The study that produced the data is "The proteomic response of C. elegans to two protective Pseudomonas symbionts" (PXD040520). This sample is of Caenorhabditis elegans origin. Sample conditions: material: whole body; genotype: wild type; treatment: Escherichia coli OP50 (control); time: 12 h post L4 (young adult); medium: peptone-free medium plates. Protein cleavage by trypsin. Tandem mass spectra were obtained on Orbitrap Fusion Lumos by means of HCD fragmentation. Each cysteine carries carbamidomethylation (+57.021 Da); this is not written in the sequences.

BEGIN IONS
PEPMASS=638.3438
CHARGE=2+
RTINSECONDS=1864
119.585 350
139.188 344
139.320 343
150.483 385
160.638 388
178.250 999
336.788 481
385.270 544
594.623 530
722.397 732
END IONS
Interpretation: [Gln->pyro-Glu]-QAAATKPAEHIR [low, 60%]
Ions assigned: 722.397 is b8+